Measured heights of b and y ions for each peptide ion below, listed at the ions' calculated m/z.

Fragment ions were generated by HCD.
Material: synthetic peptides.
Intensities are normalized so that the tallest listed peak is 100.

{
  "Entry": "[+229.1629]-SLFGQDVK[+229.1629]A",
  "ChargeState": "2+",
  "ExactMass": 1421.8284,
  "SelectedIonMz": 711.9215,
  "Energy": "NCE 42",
  "peaks": [[317.202,100,"b1"],[430.286,75,"b2"],[447.313,43,"y2"],[546.381,62,"y3"],[577.355,37,"b3"],[634.376,22,"b4"],[661.408,19,"y4"],[762.435,10,"b5"],[846.488,19,"y6"],[877.462,66,"b6"],[976.530,16,"b7"],[993.557,13,"y7"]]
}

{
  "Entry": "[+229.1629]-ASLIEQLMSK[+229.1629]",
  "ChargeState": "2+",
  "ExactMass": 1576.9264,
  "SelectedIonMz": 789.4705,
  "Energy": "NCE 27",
  "peaks": [[301.207,76,"b1"],[376.276,61,"y1"],[388.239,43,"b2"],[463.308,83,"y2"],[501.323,72,"b3"],[594.348,80,"y3"],[614.407,100,"b4"],[707.432,50,"y4"],[743.450,85,"b5"],[835.491,61,"y5"],[871.509,48,"b6"],[964.534,74,"y6"],[984.593,57,"b7"],[1077.618,43,"y7"],[1115.633,24,"b8"],[1190.702,9,"y8"],[1202.665,9,"b9"],[1277.734,30,"y9"]]
}

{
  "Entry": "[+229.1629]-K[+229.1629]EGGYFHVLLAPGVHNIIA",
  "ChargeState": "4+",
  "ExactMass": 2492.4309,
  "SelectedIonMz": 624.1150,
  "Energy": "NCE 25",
  "peaks": [[203.139,5,"y2"],[410.737,10,"y8++"],[426.573,85,"b7+++"],[459.596,95,"b8+++"],[497.292,100,"b5++"],[534.985,73,"b10+++"],[558.664,70,"b11+++"],[559.340,38,"y11++"],[567.325,12,"y5"],[570.826,27,"b6++"],[574.323,45,"y16+++"],[610.022,5,"b13+++"],[639.356,45,"b7++"],[643.045,8,"b14+++"],[688.731,8,"b15+++"],[688.890,10,"b8++"],[726.746,12,"b16+++"],[745.432,5,"b9++"],[764.440,10,"b17+++"],[801.974,2,"b10++"],[802.135,2,"b18+++"],[820.468,50,"y8"],[837.493,10,"b11++"],[891.505,18,"y9"],[1004.589,15,"y10"],[1117.673,15,"y11"]]
}

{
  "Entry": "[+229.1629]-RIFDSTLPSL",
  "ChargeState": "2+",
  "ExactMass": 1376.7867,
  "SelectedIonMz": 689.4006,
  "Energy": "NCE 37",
  "peaks": [[132.102,3,"y1"],[219.134,30,"y2"],[316.187,100,"y3"],[386.271,6,"b1"],[424.745,9,"b5++"],[429.271,4,"y4"],[475.269,45,"b6++"],[531.811,38,"b7++"],[580.337,12,"b8++"],[623.853,12,"b9++"],[646.424,3,"b3"],[761.451,33,"b4"],[848.483,6,"b5"],[949.530,37,"b6"],[1062.615,40,"b7"],[1246.699,1,"b9"]]
}

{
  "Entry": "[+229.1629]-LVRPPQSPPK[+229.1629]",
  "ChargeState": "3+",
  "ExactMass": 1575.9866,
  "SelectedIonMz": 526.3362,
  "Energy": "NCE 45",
  "peaks": [[237.168,10,"y2++"],[285.694,14,"y3++"],[299.716,4,"b3++"],[343.254,66,"b1"],[348.242,1,"b4++"],[376.276,89,"y1"],[393.240,1,"y5++"],[396.768,3,"b5++"],[441.766,3,"y6++"],[442.323,41,"b2"],[460.798,7,"b6++"],[473.328,100,"y2"],[504.314,13,"b7++"],[552.840,6,"b8++"],[568.343,3,"y8++"],[570.381,66,"y3"],[598.424,9,"b3"],[601.366,3,"b9++"],[617.877,6,"y9++"],[657.413,36,"y4"],[785.472,3,"y5"],[792.529,3,"b5"],[882.525,10,"y6"],[920.588,4,"b6"],[1007.620,7,"b7"],[1234.747,3,"y9"]]
}

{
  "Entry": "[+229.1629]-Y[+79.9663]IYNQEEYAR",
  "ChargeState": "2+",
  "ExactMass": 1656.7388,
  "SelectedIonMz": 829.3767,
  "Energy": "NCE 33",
  "peaks": [[175.119,100,"y1"],[246.156,23,"y2"],[409.219,64,"y3"],[473.200,76,"b1"],[538.262,49,"y4"],[586.284,39,"b2"],[667.305,15,"y5"],[749.347,32,"b3"],[795.363,15,"y6"],[863.390,31,"b4"],[909.406,15,"y7"],[991.449,16,"b5"],[1072.469,21,"y8"],[1120.491,18,"b6"],[1185.553,18,"y9"],[1249.534,21,"b7"],[1412.597,7,"b8"],[1483.634,11,"b9"]]
}

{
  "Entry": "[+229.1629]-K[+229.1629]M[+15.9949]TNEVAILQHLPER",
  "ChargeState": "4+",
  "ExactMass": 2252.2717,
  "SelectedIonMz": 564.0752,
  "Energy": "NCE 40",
  "peaks": [[175.119,31,"y1"],[294.218,2,"b1++"],[304.162,2,"y2"],[326.182,8,"y5++"],[367.735,2,"b2++"],[401.214,64,"y3"],[418.259,2,"b3++"],[446.754,1,"y7++"],[475.281,10,"b4++"],[514.298,37,"y4"],[539.802,59,"b5++"],[587.428,1,"b1"],[589.336,52,"b6++"],[624.855,100,"b7++"],[651.357,42,"y5"],[681.397,31,"b8++"],[737.939,6,"b9++"],[779.416,21,"y6"],[801.968,2,"b10++"],[892.500,16,"y7"],[1005.584,4,"y8"],[1076.621,5,"y9"],[1078.597,2,"b5"],[1177.665,1,"b6"],[1248.702,2,"b7"],[1361.786,1,"b8"]]
}